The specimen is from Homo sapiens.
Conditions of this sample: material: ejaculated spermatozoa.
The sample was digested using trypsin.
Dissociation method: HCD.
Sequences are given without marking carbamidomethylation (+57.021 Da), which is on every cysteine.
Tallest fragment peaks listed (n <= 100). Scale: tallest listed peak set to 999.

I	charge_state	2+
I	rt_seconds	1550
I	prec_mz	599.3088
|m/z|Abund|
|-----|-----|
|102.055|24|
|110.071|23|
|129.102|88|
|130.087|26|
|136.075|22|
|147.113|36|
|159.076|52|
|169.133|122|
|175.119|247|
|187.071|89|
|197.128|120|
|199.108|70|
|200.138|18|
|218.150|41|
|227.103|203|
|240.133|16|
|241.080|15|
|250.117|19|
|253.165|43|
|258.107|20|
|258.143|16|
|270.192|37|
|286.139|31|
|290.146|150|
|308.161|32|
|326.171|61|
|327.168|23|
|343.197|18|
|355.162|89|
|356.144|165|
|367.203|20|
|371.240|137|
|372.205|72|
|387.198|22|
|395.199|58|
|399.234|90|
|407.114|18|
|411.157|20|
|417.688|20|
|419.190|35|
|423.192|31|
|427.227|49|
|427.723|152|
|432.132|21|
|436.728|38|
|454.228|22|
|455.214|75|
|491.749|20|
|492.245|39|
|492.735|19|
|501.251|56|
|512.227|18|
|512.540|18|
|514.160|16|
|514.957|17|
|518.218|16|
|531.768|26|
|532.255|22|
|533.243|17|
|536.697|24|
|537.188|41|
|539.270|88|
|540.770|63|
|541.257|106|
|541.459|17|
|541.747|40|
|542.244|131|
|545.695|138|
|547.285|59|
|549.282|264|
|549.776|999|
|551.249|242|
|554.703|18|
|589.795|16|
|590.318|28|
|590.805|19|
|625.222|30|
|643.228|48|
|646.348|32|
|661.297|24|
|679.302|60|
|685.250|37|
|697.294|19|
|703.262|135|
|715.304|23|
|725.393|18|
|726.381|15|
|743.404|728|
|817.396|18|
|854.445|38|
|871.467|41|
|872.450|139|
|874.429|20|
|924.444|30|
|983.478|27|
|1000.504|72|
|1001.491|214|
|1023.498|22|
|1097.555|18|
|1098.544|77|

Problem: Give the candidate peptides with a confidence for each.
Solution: VPEQ(deam)PVKEDR [confident]

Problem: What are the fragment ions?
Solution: E immonium (102.055), a2 (169.133), y1 (175.119), b2 (197.128), int. PE-CO (199.108), int. PE (227.103), int. KE-H2O (240.133), int. KE (258.143), y2 (290.146), b3-H2O (308.161), b3 (326.171), int. PEQ(deam) (356.144), y6^2 (372.205), y3 (419.190), y7-H2O^2 (427.723), y7^2 (436.728), b4 (455.214), y8-H2O^2 (492.245), y8-NH3^2 (492.735), y8^2 (501.251), y9-H2O^2 (540.770), y9-NH3^2 (541.257), y4 (547.285), y9^2 (549.776), y5 (646.348), y6-H2O (725.393), y6-NH3 (726.381), y6 (743.404), y7-H2O (854.445), y7 (872.450), y8-H2O (983.478), y8 (1001.491), b9 (1023.498), y9 (1098.544)

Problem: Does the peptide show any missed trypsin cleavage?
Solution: Yes; the enzyme missed 1, after K7.

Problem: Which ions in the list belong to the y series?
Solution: y1, y2, y3, y4, y5, y6, y7, y8 and y9.

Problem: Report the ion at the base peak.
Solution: m/z 549.776: y9^2, the last 9 residues (PEQPVKEDR), charge 2+.